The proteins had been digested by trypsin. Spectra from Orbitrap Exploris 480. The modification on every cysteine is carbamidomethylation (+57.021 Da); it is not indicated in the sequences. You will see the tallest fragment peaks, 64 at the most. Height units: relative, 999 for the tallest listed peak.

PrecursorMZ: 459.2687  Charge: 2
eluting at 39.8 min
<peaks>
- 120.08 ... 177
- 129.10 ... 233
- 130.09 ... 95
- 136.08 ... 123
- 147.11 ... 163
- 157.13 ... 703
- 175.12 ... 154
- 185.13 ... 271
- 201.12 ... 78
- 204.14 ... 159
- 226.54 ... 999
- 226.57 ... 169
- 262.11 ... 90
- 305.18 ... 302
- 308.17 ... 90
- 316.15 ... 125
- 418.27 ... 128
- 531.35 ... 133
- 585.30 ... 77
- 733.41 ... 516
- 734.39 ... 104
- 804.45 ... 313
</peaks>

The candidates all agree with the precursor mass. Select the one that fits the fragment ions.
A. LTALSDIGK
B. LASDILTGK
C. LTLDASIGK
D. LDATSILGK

B, sequence LASDILTGK. Matches (b and y ions) = 3 for A, 8 for B, 3 for C and 3 for D.

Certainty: 99%
Fragment matches:
mz,ion
147.11,y1 +K
204.14,y2 +G
305.18,y3 +T
418.27,y4 +L
531.35,y5 +I
733.41,y7 +SD
804.45,y8 +A
185.13,b2 +LA
129.10,y1-H2O
130.09,y1-NH3
201.12,y4-NH3(2+)
157.13,a2
316.15,internal SDI